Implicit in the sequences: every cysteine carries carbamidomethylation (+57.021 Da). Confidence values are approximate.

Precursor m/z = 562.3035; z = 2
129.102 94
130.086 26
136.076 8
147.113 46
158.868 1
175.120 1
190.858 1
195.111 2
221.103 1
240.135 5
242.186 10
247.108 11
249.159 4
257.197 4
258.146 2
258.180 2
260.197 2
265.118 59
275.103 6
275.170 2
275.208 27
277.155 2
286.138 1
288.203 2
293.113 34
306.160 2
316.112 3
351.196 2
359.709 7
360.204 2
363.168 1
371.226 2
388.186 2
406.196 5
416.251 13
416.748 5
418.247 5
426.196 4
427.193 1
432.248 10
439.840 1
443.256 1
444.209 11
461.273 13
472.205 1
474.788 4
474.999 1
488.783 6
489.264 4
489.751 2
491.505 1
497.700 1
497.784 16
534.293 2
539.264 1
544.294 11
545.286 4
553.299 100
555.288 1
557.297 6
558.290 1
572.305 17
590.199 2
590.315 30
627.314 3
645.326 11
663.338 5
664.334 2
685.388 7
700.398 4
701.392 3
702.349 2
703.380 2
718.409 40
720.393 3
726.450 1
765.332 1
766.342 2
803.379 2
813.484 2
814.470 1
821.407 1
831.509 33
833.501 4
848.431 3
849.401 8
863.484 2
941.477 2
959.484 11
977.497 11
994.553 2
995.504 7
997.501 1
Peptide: EYLKEGEKK
Confidence: 0.99
Next best: none
PTMs: none | Chemical formula: C50H82N12O17 | Monoisotopic mass: 1122.5921 Da | Precursor error: +0.3 ppm | Explained intensity: 78% | Bonds covered: 7 of 8 | Protein match: Sushi domain-containing protein (A0A8C4NRY6) | Protein positions: 194-202
Peak annotations: y1-H2O = 129.102, y1-NH3 = 130.086, Imm-Y = 136.076, y1 = 147.113, int KE-H2O = 240.135, int LK = 242.186, int YL-CO = 249.159, y2-H2O = 257.197, int KE = 258.146, y2-NH3 = 258.180, a2 = 265.118, b2-H2O = 275.103, y2 = 275.208, int YL = 277.155, b2 = 293.113, int EGE = 316.112, y6-NH3^2 = 351.196, y6^2 = 359.709, int LKE = 371.226, b3-H2O = 388.186, b3 = 406.196, y7^2 = 416.251, int KEGE = 444.209, y4 = 461.273, y8^2 = 497.784, b4 = 534.293, p-H2O^2 = 553.299, y5-H2O = 572.305, y5 = 590.315, b5-H2O = 645.326, b5 = 663.338, y6-H2O = 700.398, b6-H2O = 702.349, y6 = 718.409, y7-H2O = 813.484, y7-NH3 = 814.470, a7 = 821.407, b7 = 849.401, b8-H2O = 959.484, b8 = 977.497, y8 = 994.553

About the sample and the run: Sample: Dicentrarchus labrax. Sample details: material: blood serum. The digestion used trypsin. The data come from Orbitrap Exploris 480.